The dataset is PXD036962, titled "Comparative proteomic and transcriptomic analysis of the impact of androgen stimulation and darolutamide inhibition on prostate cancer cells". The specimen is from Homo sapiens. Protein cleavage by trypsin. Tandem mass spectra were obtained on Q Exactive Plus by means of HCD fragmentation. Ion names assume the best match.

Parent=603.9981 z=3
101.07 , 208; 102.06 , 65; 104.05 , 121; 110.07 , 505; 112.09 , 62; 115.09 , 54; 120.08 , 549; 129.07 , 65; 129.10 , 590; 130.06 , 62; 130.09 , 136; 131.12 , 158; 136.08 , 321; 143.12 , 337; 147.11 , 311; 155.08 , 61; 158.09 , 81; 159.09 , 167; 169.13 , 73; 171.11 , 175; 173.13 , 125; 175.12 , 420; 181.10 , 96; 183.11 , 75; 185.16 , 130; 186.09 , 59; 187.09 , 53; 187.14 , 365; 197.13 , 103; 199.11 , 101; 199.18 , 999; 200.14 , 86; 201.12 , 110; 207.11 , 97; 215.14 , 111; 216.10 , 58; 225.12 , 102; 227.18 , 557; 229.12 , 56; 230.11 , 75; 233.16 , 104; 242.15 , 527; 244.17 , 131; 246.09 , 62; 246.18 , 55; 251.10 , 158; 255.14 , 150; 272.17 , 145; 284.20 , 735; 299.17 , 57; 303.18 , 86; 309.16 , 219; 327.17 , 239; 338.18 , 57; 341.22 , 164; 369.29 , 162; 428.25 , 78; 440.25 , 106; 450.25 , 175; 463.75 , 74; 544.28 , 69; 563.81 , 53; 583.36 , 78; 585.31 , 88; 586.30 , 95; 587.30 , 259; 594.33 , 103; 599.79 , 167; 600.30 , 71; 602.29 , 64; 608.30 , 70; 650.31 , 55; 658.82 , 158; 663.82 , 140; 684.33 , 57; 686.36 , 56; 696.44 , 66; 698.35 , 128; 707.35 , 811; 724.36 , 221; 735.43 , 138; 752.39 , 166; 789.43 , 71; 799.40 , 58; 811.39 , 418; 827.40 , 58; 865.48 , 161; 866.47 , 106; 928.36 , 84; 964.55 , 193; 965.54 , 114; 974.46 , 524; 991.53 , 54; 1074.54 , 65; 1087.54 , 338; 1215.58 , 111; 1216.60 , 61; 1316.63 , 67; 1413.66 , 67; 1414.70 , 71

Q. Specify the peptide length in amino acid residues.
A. 15 amino acid residues.

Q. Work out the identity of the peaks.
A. 175.12 y1, 303.18 y2, 450.25 y3, 587.30 y4, 724.36 y5, 811.39 y6, 974.46 y7, 1087.54 y8, 544.28 y8^2, 1215.58 y9, 608.30 y9^2, 1316.63 y10, 658.82 y10^2, 707.35 y11^2, 227.18 b2, 284.20 b3, 158.09 y1-NH3, 599.79 y9-NH3^2, 650.31 y10-NH3^2, 698.35 y11-H2O^2, 199.18 a2, 143.12 int. LG-CO, 171.11 int. LG, 181.10 int. PT-H2O, 199.11 int. PT, 230.11 int. TQ, 242.15 int. QL, 251.10 int. YS, 309.16 int. PTQ-H2O, 327.17 int. PTQ, 440.25 int. IPTQ, 101.07 imm. Q, 110.07 imm. H, 112.09 imm. R-NH3, 120.08 imm. F, 136.08 imm. Y

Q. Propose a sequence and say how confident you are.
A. ILGIPTQLYSHHFQR
Confidence: high

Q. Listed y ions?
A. y1, y2, y3, y4, y5, y6, y7, y8, y9, y10 and y11.

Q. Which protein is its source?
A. Pre-mRNA-processing factor 39 (PRPF39, Q86UA1), residues 232 to 246.